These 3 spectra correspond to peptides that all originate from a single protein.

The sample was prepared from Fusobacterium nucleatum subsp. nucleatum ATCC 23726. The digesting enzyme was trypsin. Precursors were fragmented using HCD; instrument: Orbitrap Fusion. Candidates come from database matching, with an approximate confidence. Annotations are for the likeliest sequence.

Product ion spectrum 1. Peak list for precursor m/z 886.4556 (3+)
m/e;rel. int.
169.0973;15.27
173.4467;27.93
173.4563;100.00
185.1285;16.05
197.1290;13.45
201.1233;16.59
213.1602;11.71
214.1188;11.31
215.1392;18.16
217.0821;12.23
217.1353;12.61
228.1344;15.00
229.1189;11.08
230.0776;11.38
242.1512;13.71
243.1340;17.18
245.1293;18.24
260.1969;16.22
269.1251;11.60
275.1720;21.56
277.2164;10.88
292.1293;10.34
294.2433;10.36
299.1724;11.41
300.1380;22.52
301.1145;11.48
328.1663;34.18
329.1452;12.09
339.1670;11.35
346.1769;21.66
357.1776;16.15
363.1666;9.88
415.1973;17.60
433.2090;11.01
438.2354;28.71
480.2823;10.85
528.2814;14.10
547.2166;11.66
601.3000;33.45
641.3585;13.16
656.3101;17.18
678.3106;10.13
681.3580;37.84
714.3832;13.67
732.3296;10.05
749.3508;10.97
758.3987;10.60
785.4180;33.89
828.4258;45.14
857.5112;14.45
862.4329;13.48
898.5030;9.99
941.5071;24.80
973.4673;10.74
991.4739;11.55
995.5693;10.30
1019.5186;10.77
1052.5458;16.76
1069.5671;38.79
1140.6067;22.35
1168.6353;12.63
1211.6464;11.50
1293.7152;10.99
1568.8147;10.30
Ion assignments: y2 260.1969 | y4 480.2823 | y7 681.3580 | y8 828.4258 | y9 941.5071 | y10 1069.5671 | y11 1168.6353 | b2 292.1293 | b3 363.1666 | b6 678.3106 | b7 749.3508 | b8 862.4329 | b9 991.4739 | y10-NH3 1052.5458 | b5-H2O 547.2166 | b9-H2O 973.4673 | int. AVQ 299.1724 | int. NDA 301.1145 | int. VND 329.1452
Call: QYASDIALEVVNDAVQIFGGSGYLK
How sure: confident, 99%

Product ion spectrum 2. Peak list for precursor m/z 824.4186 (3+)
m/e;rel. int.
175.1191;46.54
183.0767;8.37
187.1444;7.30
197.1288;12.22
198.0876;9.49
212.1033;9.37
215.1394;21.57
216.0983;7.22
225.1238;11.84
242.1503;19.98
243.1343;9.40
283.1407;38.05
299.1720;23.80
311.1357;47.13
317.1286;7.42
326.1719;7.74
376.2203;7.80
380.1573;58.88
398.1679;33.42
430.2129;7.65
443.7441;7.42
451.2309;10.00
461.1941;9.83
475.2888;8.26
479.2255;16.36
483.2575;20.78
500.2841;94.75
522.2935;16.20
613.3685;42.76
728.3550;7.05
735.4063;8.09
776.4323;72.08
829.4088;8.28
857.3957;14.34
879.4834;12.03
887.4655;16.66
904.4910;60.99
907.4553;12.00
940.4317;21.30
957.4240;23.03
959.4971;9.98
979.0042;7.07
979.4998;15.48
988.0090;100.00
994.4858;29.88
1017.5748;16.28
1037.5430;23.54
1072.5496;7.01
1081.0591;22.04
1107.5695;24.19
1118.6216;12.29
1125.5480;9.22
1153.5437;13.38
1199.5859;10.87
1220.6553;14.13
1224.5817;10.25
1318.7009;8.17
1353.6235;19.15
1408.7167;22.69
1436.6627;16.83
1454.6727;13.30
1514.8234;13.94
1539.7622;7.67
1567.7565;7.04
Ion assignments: y1 175.1191 | y4 500.2841 | y5 613.3685 | y6 776.4323 | y7 904.4910 | y8 1017.5748 | y9 1118.6216 | y11 1318.7009 | y13 1514.8234 | y15++ 879.4834 | y16++ 959.4971 | y17++ 988.0090 | y18++ 1037.5430 | y19++ 1081.0591 | b2 183.0767 | b4 311.1357 | b5 398.1679 | b10 957.4240 | b12 1153.5437 | b13 1224.5817 | b14 1353.6235 | b15 1454.6727 | b16 1567.7565 | y4-NH3 483.2575 | y7-NH3 887.4655 | y7-H2O++ 443.7441 | y17-H2O++ 979.0042 | y17-NH3++ 979.4998 | y19-NH3++ 1072.5496 | y20-H2O++ 1107.5695 | b5-H2O 380.1573 | b6-H2O 479.2255 | b15-H2O 1436.6627 | a3 212.1033 | a4 283.1407 | a12 1125.5480 | a16 1539.7622 | int. TL-CO 187.1444 | int. PV 197.1288 | int. GAS-H2O 198.0876 | int. TL 215.1394 | int. GAS 216.0983 | int. LQ 242.1503 | int. VGC[Carbamidomethyl] 317.1286 | int. PLD 326.1719 | int. GC[Carbamidomethyl]SR 461.1941
Call: [Gln->pyro-Glu]-QAGASVGC[Carbamidomethyl]SRPVAETLQYLPLDR
How sure: confident, 99%

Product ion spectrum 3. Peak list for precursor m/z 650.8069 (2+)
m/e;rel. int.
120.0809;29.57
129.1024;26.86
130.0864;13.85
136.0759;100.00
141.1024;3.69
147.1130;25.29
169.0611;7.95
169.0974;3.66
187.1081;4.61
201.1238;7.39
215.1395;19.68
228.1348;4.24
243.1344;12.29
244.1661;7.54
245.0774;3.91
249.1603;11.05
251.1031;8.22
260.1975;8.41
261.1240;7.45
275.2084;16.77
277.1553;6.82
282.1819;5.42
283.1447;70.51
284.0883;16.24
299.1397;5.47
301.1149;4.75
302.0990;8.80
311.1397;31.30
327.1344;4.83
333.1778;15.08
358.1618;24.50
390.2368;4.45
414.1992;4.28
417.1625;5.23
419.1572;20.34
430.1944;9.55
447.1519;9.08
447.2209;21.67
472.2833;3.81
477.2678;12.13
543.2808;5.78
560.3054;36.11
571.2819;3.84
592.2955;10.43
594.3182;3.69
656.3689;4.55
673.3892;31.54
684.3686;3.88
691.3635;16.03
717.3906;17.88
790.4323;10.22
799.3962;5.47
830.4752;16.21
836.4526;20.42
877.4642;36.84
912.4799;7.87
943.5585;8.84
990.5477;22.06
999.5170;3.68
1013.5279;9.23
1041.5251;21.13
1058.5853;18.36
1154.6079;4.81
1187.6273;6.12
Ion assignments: y1 147.1130 | y3 333.1778 | y4 447.2209 | y5 560.3054 | y6 673.3892 | y7 836.4526 | y8 999.5170 | b3 302.0990 | y1-H2O 129.1024 | y1-NH3 130.0864 | y4-NH3 430.1944 | y5-NH3 543.2808 | y6-NH3 656.3689 | b2-H2O 169.0611 | b3-H2O 284.0883 | b4-H2O 447.1519 | int. NGE 301.1149 | int. LNGE 414.1992 | Y immonium 136.0759
Call: EGDYYILNGEK
How sure: confident, 99%
Probably co-isolated: FYISVVDSDKK, charge 2, m/z 650.84; its peaks: y2 275.2084 | b2 311.1397 | y3 390.2368 | y4 477.2678 | y5 592.2955 | y6 691.3635 | y7 790.4323 | y8 877.4642 | y9 990.5477

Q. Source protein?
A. Rubredoxin (bcd, D5RDA0).

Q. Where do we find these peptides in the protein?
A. EGDYYILNGEK (144-154), QYASDIALEVVNDAVQIFGGSGYLK (321-345), QAGASVGCSRPVAETLQYLPLDR (467-489).

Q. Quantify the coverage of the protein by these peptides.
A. Coverage = 59/636 residues = 9%.